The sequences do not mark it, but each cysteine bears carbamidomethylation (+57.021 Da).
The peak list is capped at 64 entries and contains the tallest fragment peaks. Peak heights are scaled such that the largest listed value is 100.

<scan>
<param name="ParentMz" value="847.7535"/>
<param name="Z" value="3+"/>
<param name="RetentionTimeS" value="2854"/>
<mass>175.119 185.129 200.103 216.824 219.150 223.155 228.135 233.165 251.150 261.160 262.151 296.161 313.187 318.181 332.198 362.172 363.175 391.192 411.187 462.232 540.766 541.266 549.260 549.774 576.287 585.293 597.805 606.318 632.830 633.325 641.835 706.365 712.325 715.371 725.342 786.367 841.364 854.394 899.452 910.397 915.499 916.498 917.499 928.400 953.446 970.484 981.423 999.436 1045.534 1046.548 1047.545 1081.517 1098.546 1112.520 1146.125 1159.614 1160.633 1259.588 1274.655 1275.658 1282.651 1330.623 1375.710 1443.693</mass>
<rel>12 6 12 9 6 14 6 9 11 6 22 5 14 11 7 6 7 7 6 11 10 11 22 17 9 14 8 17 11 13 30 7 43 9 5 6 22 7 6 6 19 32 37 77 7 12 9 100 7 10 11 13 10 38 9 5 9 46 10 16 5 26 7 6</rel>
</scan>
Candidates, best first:
- QAIDAKDEVQIAFIASEYSAESR - high, 99%
Modifications: none; Molecular formula: C110H173N29O40; Calculated mass: 2540.2395 Da; Error: -0.3 ppm; Explained intensity: 72%; Backbone bonds with an ion: 16 of 22; Organism: Giardia duodenalis
Marked peaks: 999.436 is y9 | 928.400 is y8 | 1259.588 is y11 | 712.325 is y6 | 1112.520 is y10 | 641.835 is b12++ | 1330.623 is y12 | 841.364 is y7 | 549.260 is y5 | 262.151 is y2 | 606.318 is b11++ | 549.774 is b10++ | 313.187 is b3 | 1081.517 is b10-NH3 | 633.325 is b12-NH3++ | 970.484 is b9 | 200.103 is b2 | 175.119 is y1 | 462.232 is y4 | 541.266 is b10-NH3++ | 632.830 is b12-H2O++ | 1098.546 is b10 | 540.766 is b10-H2O++ | 233.165 is int FI-CO | 981.423 is y9-H2O | 715.371 is b13++ | 597.805 is b11-NH3++ | 332.198 is int IAF | 391.192 is y3 | 854.394 is b8-NH3 | 706.365 is b13-H2O++ | 363.175 is b7-NH3++ | 411.187 is b4-NH3 | 910.397 is y8-H2O | 261.160 is int FI | 185.129 is int AI | 228.135 is int VQ | 725.342 is b7-NH3 | 296.161 is b3-NH3 | 1282.651 is b12

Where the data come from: Sample origin: Giardia duodenalis assemblage B. Experimental condition: strain: WBC6; material: trophozoites; genotype: wild type (untransfected); medium: modified TYI-S-33. The peptides come from proteins digested with trypsin. Spectra were recorded on Q Exactive HF using HCD fragmentation.